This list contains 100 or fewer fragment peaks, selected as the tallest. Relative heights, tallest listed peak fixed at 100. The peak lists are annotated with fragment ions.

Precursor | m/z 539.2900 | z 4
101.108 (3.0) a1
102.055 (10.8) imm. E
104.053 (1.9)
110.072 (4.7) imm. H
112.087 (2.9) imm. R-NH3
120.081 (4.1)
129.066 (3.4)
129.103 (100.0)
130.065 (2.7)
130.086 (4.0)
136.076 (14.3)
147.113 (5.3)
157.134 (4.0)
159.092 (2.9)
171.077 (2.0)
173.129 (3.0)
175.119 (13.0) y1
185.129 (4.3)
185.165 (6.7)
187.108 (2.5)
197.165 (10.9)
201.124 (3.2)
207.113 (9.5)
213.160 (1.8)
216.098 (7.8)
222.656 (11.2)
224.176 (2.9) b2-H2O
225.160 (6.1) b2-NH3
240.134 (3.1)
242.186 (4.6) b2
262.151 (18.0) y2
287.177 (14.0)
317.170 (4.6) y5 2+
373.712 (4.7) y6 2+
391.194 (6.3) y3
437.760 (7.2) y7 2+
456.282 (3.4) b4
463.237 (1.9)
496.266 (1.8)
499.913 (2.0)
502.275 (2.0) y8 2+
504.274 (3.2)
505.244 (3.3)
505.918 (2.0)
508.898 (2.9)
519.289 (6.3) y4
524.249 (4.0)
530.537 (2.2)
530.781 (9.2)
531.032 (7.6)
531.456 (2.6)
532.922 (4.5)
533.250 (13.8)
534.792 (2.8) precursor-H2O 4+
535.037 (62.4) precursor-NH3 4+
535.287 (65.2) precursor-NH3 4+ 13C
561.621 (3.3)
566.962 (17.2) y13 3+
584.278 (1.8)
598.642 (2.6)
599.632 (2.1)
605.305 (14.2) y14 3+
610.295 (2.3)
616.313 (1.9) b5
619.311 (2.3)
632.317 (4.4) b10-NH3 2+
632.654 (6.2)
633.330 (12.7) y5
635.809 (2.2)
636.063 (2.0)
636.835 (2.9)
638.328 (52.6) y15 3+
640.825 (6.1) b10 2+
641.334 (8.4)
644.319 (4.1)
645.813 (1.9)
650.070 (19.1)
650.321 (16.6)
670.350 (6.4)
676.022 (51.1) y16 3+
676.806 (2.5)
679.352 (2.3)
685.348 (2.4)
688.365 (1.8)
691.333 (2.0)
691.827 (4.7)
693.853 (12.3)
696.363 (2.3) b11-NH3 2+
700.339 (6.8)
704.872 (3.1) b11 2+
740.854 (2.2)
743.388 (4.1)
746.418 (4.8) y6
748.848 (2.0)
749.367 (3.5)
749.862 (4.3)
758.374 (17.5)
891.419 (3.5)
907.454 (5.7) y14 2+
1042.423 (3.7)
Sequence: KLVDC[Carbamidomethyl]HRELEKLNKESR
Estimated probability: 99%
Modified residues: carbamidomethylation on C5 | Elemental formula: C90H156N30O29S | Matched intensity: 48% | Source protein: DNA repair protein RAD50 (RAD50, Q92878) | Position in protein: 321-337 | Species: Homo sapiens

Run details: Taxonomy: Homo sapiens. Recorded for this sample: strain: K562; material: cytoplasmic fraction; extract: total protein; method: nanoLC-MS/MS Q Exactive Plus, data-dependent; fraction: unfractionated. Digest: trypsin. Fragmentation method: HCD.